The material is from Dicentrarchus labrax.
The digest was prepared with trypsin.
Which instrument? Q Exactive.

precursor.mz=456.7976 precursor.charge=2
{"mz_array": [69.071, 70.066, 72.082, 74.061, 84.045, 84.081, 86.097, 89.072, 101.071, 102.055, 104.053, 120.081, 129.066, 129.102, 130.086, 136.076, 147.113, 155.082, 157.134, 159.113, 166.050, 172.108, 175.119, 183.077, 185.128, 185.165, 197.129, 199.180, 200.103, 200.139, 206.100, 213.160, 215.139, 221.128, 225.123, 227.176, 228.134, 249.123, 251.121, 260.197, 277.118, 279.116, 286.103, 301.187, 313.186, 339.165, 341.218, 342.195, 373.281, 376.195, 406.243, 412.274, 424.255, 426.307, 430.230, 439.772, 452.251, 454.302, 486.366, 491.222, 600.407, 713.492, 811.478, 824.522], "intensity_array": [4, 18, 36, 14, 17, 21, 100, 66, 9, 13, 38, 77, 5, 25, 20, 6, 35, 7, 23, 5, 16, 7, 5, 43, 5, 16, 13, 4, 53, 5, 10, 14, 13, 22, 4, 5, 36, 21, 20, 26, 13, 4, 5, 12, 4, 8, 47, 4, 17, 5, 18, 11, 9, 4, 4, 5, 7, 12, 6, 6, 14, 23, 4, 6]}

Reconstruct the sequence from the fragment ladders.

The precursor's neutral mass is 911.581 Da, given m/z 456.7976 and charge 2+.

y ladder (C-terminus first), start = water + proton (19.018):
y1 147.113: +128.095 = K
y2 260.197: +113.084 = L/I
y3 373.281: +113.084 = L/I
y4 486.366: +113.085 = L/I
y5 600.407: +114.041 = N
y6 713.492: +113.085 = L/I
How far from the last y ion to MH+? 199.10 = possibly A + Q

b series from the N-terminal end, starting value H+ (1.007):
b2 200.103: +199.096 = possibly A + Q
b3 313.186: +113.083 = L/I

The steps fix <199.096>LNLLLK, where a mass stands for residues that they leave open. L is written for L/I.

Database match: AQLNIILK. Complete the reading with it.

AQ weighs 199.096, for the gap of 199.096.
The whole peptide comes to 911.580 Da, against 911.581 measured.

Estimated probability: 99%
What each peak is:
84.045  imm(Q-NH3)
84.081  imm(K-NH3)
86.097  imm(L/I)
101.071  imm(Q)
129.102  y1-H2O
130.086  y1-NH3
147.113  y1
172.108  a2
183.077  b2-NH3
200.103  b2
260.197  y2
313.186  b3
341.218  int. LNI
373.281  y3
454.302  int. LNII
486.366  y4
600.407  y5
713.492  y6
824.522  y7-NH3